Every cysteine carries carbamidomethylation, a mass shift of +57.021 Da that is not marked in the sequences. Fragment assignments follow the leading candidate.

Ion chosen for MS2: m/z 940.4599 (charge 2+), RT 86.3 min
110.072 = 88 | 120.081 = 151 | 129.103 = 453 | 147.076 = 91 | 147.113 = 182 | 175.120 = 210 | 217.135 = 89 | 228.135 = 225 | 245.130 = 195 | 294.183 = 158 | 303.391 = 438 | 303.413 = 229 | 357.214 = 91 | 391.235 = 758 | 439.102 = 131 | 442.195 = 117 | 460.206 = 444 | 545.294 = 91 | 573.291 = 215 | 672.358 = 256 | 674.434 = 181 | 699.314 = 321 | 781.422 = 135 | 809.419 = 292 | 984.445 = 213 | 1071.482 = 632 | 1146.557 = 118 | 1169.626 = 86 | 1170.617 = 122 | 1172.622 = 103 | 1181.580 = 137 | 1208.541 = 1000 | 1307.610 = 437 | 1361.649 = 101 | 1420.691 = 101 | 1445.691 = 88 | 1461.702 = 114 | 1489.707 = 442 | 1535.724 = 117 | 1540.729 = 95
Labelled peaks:
mz,ion
175.120,y1 +R
699.314,y5
984.445,y8 +GLD
1071.482,y9 +S
1208.541,y10 +H
1307.610,y11 +V
1420.691,y12 +I
1535.724,y13 +D
460.206,b4
573.291,b5 +I
672.358,b6 +V
809.419,b7 +H
1181.580,b11
1445.691,b13 +YT
442.195,b4-H2O
545.294,a5
781.422,a7
357.214,internal KDI
110.072,Imm-H
Candidate peptides:
* SEKDIVHSGLDYTMER (90%)
Modifications: none
Theoretical neutral mass: 1878.8782 Da
Error: +14.4 ppm
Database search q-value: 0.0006
Precursor neutral mass: 1878.905 Da
Order not fixed by the main ion series: S1-K3, G9-D11, Y12-T13, M14-E15

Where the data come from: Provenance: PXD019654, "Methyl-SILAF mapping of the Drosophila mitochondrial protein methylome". The sample analysed here came from Drosophila melanogaster. Protease used: trypsin. The data were collected using HCD fragmentation.